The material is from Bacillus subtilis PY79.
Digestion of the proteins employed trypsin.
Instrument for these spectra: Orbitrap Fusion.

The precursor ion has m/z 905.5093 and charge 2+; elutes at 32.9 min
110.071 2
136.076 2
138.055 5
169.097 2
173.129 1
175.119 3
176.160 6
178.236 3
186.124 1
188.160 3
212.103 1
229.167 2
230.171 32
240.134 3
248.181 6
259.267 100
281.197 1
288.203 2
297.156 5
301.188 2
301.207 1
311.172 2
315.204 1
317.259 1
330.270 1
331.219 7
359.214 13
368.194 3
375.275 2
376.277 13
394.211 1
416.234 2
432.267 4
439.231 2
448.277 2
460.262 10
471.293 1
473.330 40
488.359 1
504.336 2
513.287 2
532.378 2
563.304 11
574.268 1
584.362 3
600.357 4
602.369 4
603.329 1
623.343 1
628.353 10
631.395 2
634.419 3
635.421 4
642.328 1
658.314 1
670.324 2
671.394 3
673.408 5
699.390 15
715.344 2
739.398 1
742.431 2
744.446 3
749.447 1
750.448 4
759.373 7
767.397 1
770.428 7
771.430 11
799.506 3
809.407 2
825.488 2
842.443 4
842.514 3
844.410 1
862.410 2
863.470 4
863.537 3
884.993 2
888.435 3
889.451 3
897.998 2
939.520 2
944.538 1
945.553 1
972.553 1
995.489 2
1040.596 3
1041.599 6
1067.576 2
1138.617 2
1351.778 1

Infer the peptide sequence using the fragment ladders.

The neutral mass of the precursor (m/z 905.5093, 2+) is 1809.004 Da.

y ions, from the C-terminus, starting at water plus a proton (19.018):
y1 376.277: +357.259 = K(+229.16)
y2 473.330: +97.053 = P
y3 602.369: +129.039 = E
y4 673.408: +71.039 = A
y5 744.446: +71.038 = A
y 1040.596: +296.150 = residues left unassigned
Step from the last y ion to MH+: 769.42 = residues left unassigned

b series, read from the N-terminus, starting from a proton (1.007):
b1 359.214: +358.207 = E with the terminal +229.16
b2 460.262: +101.048 = T
b4 628.353: +168.091 = a gap that could be A + P
b5 699.390: +71.037 = A
b6 770.428: +71.038 = A

What the steps support is [TMT6plex]-ET{168.091}AA{296.150}AAEPK[TMT6plex]; they leave the rest open.

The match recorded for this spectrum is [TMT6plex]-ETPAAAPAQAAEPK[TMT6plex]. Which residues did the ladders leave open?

168.091: PA, 168.090 by calculation
296.150: PAQ, 296.148 by calculation
Whole peptide: calculated 1809.004 Da, measured 1809.004.

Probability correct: 99%
What each peak is:
230.171: whole tag
240.134: internal PAA
297.156: internal PAQ
311.172: internal PAAA
331.219: a1
359.214: b1
368.194: internal APAQ
376.277: y1
432.267: a2
439.231: internal PAQAA
460.262: b2
473.330: y2
584.362: y3-H2O
600.357: a4
602.369: y3
628.353: b4
671.394: a5
673.408: y4
699.390: b5
742.431: a6
744.446: y5
770.428: b6
1040.596: y8